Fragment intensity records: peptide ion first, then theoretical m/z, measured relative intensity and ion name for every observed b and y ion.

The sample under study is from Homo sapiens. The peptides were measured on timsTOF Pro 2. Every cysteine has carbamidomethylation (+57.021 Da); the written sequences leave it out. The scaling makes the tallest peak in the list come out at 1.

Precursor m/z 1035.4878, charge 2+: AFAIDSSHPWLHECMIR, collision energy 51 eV
579.2742:0.56 y4,605.2930:0.68 b6,708.3168:0.27 y5,829.3839:0.56 b8,845.3757:1.00 y6,926.4366:0.33 b9,958.4597:0.38 y7,1112.5160:0.07 b10,
1241.5918:0.37 y9,1378.6508:0.38 y10,1465.6827:0.56 y11

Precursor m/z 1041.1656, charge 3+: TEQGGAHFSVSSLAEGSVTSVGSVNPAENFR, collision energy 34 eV
595.3016:1.00 y11++,638.8177:0.42 y12++,689.3415:0.71 y13++,733.3628:0.53 y6,751.3495:0.57 b15++,823.3763:0.66 b17++,847.4057:0.49 y7,872.9105:0.62 b18++,
923.4343:0.66 b19++,946.4741:0.38 y8,966.9503:0.49 b20++,1014.4639:0.16 b10,1016.4846:0.35 b21++,1033.5061:0.59 y9,1044.9952:0.52 b22++,1090.5276:0.66 y10,
1138.0455:0.68 b24++,1189.5961:0.37 y11,1195.0669:0.59 b25++,1276.6281:0.43 y12,1279.1119:0.28 b27++,1372.6492:0.36 b14,1400.6547:0.51 b29++,1474.1888:0.41 b30++,
1476.7441:0.53 y14

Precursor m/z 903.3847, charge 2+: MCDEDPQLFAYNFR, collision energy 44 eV
292.0784:0.47 b2,407.1053:0.25 b3,436.2303:0.85 y3,536.1479:0.15 b4,599.2936:0.97 y4,651.1749:0.62 b5,670.3307:0.93 y5,748.2277:0.44 b6,
817.3992:0.44 y6,876.2863:0.58 b7,930.4832:0.75 y7,989.3703:0.44 b8,1058.5417:0.61 y8,1155.5946:1.00 y9

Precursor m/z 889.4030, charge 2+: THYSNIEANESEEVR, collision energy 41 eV
239.1139:0.46 b2,274.1874:0.92 y2,402.1772:1.00 b3,603.2521:0.39 b5,716.3362:0.68 b6,748.3472:0.54 y6,916.4159:0.49 b8